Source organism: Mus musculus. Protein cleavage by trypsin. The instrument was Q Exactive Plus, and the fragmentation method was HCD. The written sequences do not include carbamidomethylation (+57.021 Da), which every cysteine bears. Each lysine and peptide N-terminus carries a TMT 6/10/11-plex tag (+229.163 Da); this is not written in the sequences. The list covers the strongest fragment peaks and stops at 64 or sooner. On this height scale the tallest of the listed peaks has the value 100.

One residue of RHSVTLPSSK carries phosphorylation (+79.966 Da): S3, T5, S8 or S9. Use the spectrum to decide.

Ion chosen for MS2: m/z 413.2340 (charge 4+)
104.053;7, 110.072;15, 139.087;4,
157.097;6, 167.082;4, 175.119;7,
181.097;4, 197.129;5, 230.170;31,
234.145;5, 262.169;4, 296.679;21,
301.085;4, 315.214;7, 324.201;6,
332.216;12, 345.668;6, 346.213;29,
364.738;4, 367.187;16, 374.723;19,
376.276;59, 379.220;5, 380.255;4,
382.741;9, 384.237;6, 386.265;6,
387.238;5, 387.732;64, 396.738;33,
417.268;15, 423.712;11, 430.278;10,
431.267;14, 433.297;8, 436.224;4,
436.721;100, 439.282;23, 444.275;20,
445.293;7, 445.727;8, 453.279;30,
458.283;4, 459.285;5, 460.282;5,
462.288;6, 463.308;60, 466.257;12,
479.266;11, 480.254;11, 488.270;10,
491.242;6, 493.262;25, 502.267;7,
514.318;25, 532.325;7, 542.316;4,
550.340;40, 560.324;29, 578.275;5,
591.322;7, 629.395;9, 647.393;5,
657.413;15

RHS[+79.9663]VTLPSSK, with S3 as the site. The ion evidence from b3^2 at 345.668 and y6^2 at 431.267 matches a modified S3 and not a modification on T5. Take y6^2 at 431.267, b5^2 at 445.727 and y3 at 550.340: this evidence fits S3 and not S8. For y6^2 at 431.267, y2 at 463.308 and y3 at 550.340, S3 gives a match and placement on S9 gives none.

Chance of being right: 99%
Explained peaks:
110.072 immonium H
230.170 tag ion
262.169 b2^2
296.679 b3-H3PO4^2
324.201 y4^2
345.668 b3^2
346.213 b4-H3PO4^2
376.276 y1
396.738 b5-H3PO4^2
431.267 y6^2
436.721 b5-H2O^2
445.293 y2-H2O
445.727 b5^2
453.279 b6-H3PO4^2
463.308 y2
493.262 b6-H2O^2
502.267 b6^2
532.325 y3-H2O
550.340 y3
647.393 y4